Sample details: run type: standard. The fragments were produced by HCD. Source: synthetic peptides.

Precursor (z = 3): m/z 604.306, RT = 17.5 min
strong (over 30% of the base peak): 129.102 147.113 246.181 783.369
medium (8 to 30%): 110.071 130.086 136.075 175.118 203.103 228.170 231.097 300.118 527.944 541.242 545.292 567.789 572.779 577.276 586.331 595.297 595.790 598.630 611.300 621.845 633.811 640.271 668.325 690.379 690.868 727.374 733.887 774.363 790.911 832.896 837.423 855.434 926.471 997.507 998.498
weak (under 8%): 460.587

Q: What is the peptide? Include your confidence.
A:
* TENSHAAQSARIPSDVK (0.99)

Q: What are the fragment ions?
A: 147.113 (y1), 246.181 (y2), 545.292 (y5), 586.331 (y11 2+), 621.845 (y12 2+), 690.379 (y13 2+), 733.887 (y14 2+), 790.911 (y15 2+), 855.434 (y16 2+), 231.097 (b2), 640.271 (b6), 577.276 (b11 2+), 633.811 (b12 2+), 783.369 (b15 2+), 832.896 (b16 2+), 129.102 (y1-H2O), 130.086 (y1-NH3), 228.170 (y2-H2O), 774.363 (b15-H2O 2+), 203.103 (a2), 598.630 (precursor-NH3 3+), 300.118 (int PSD), 110.071 (immonium H)

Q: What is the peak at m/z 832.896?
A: Identity of m/z 832.896: b16 2+ - the first 16 residues (TENSHAAQSARIPSDV), charge 2+.

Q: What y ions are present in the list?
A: y1, y2, y5, y11, y12, y13, y14, y15 and y16.

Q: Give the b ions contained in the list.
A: b2, b6, b11, b12, b15 and b16.